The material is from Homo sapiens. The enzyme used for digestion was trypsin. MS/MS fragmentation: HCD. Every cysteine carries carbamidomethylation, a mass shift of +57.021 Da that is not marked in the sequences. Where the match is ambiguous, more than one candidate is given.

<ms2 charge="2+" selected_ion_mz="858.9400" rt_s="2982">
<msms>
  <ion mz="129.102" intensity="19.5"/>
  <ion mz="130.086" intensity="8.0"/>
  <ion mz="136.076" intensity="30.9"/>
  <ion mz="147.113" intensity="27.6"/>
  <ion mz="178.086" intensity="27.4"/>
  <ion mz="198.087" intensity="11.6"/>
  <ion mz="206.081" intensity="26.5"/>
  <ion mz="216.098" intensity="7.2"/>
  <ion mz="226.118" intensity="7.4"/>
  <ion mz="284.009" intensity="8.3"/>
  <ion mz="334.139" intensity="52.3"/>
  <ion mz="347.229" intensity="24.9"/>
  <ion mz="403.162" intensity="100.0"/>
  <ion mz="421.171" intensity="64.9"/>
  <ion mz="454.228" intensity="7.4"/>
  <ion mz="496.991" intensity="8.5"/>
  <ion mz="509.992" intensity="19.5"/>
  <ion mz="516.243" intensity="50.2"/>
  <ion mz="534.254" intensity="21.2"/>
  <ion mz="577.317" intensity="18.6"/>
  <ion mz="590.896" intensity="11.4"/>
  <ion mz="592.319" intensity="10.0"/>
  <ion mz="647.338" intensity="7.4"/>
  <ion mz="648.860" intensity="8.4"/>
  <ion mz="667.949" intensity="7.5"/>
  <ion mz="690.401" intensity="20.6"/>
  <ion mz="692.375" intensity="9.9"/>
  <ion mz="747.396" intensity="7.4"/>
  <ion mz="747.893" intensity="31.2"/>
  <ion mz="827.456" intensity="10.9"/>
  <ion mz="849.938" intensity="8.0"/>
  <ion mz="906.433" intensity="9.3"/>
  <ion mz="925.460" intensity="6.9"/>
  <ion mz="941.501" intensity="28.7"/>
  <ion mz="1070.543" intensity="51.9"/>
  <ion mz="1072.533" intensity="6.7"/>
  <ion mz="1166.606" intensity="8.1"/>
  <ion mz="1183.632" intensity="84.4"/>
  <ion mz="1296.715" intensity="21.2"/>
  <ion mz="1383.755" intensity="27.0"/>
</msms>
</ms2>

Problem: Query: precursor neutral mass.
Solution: Using (m/z − 1.00728) × 2, the mass is 1715.865 Da.

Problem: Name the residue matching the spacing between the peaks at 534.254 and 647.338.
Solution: Here the gap is 113.084, a match for leucine or isoleucine (L/I) with its residue mass of 113.084.

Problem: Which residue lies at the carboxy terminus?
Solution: Lysine, written K.

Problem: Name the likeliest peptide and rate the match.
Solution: [Acetyl]-YQSILENHLTESIK (99%)

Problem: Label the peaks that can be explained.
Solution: 129.102: y1-H2O; 130.086: y1-NH3; 136.076: immonium Y; 147.113: y1; 178.086: a1; 198.087: internal QS-H2O; 206.081: b1; 216.098: internal QS; 334.139: b2; 347.229: y3; 403.162: b3-H2O; 421.171: b3; 516.243: b4-H2O; 534.254: b4; 577.317: y5; 592.319: y10 2+; 647.338: b5; 648.860: y11 2+; 690.401: y6; 692.375: y12 2+; 747.396: y13-H2O 2+; 747.893: y13-NH3 2+; 827.456: y7; 849.938: p-H2O 2+; 941.501: y8; 1070.543: y9; 1166.606: y10-NH3; 1183.632: y10; 1296.715: y11; 1383.755: y12

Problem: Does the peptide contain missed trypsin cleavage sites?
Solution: No, none.

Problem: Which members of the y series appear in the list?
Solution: y1, y3, y5, y6, y7, y8, y9, y10, y11 and y12.

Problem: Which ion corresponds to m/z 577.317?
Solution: At m/z 577.317 the ion is y5, which denotes the last 5 residues (TESIK), charge 1+.

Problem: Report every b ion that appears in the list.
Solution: b1, b2, b3, b4 and b5.